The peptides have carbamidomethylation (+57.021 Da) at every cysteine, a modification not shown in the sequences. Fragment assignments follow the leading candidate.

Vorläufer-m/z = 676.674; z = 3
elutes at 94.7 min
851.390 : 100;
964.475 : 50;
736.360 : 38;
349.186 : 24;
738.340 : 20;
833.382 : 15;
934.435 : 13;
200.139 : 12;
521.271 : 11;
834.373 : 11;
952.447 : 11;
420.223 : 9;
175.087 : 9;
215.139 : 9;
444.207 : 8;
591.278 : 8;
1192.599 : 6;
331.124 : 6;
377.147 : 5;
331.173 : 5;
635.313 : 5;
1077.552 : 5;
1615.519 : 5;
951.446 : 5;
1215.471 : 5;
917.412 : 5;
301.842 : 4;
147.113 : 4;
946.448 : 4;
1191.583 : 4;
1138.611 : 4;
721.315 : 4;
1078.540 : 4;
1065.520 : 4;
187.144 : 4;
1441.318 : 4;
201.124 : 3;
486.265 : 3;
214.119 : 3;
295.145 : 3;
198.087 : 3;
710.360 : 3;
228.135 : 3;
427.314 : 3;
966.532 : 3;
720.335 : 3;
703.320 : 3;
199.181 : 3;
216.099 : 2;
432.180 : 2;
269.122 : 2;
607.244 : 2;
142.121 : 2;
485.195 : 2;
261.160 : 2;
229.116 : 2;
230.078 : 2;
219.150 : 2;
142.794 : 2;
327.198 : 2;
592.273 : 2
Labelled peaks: 147.113 y(1); 349.186 y(2); 420.223 y(3); 521.271 y(4); 635.313 y(5); 736.360 y(6); 851.390 y(7); 964.475 y(8); 1077.552 y(9); 1191.583 y(10); 215.139 b(2); 444.207 b(4); 591.278 b(5); 738.340 b(6); 951.446 b(8); 331.173 y(2)-H2O; 833.382 y(7)-H2O; 834.373 y(7)-NH3; 946.448 y(8)-H2O; 710.360 y(12)-H2O²⁺; 720.335 b(6)-H2O; 721.315 b(6)-NH3; 934.435 b(8)-NH3; 187.144 a(2); 198.087 int(TN-H2O); 200.139 int(NL-CO); 201.124 int(LD-CO); 214.119 int(VN); 216.099 int(TN); 228.135 int(NL); 229.116 int(LD); 230.078 int(ND); 295.145 int(FF); 331.124 int(TND); 377.147 int(NDF)
Match: LTNDFFVNLLDTNTAW(ox)K (90%)
Molecular formula: C93H138N22O29
Theoretical neutral mass: 2027.0000 Da
Cleavages seen: 14 of 16
Protein: Catalase-peroxidase (katG, A0A8S8ZXI8)
Protein positions: 617-633
Protein's organism: Sordaria macrospora

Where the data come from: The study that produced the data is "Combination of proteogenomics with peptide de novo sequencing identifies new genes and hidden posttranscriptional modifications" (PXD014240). The sample was prepared from Sordaria macrospora. Recorded for this sample: strain: R19027 (wild type); genotype: wild type; genome: PRJNA391581; material: mycelium; time: 7 days; medium: BMM liquid medium; method: trypsin digestion, pH 8. Cleavage enzyme: trypsin.